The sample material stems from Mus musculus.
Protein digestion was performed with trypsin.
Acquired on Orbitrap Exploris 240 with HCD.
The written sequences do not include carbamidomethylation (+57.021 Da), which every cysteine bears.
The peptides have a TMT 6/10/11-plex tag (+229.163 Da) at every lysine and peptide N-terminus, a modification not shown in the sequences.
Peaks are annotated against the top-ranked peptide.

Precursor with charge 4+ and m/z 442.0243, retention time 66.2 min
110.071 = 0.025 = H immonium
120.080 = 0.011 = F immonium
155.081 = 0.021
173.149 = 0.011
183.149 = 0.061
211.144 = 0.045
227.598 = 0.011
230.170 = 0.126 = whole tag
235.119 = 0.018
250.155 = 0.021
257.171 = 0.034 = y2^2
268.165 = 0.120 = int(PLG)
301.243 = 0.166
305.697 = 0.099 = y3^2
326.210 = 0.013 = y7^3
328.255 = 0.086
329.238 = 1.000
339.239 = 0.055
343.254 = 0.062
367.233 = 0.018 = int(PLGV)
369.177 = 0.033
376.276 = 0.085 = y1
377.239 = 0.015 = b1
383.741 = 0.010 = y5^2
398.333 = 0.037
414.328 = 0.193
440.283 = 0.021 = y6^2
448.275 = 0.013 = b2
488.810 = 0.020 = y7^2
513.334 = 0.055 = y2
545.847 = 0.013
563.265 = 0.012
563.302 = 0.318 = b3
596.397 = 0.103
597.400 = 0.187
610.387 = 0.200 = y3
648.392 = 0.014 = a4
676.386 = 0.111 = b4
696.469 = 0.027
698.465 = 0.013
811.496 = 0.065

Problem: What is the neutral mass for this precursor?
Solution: It comes to 1764.068 Da, via (m/z − 1.00728) × 4.

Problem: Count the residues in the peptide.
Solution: A total of 12 residues.

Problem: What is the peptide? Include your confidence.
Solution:
1) FADILPLGVPHK (confidence 0.99)

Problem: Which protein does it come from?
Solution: Cytochrome P450 (Cyp2d22, Q9JKY7), residues 369 to 380.